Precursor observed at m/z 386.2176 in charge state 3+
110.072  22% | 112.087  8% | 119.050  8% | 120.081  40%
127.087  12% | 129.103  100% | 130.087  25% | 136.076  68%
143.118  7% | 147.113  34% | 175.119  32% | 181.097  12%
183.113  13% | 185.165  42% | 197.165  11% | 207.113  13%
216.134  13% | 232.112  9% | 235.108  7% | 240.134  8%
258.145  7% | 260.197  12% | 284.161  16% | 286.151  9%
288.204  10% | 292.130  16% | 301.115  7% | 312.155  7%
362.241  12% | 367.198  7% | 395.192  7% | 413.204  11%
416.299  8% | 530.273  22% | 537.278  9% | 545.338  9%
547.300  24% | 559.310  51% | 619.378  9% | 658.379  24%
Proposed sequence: YQVFSAVSKK - high
Modified residues: none | Chemical formula: C54H85N13O15 | Intensity explained: 42% | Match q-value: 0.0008 | Source protein: N-myc-interactor (Nmi, O35309) | Precursor neutral mass: 1155.631 Da | Residues whose order the peaks leave open: Y1-Q2, V3-F4, S5-V7, S8-K9
Fragment assignments: 120.081 (immonium F) | 129.103 (y1-18) | 130.087 (y1-17) | 136.076 (immonium Y) | 147.113 (y1) | 240.134 (int. SAV-18) | 258.145 (int. SAV) | 292.130 (b2) | 362.241 (y3) | 619.378 (y6)

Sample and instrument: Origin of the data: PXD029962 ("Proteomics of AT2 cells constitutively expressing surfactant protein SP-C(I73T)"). The biological material was derived from Mus musculus. Experimental condition: strain: C57BL/6J; material: isolated lung alveolar type 2 cells; genotype: Sftpc I73T knock-in (I73T/CreERT). The peptides come from proteins digested with trypsin. Acquisition: HCD on Q Exactive HF.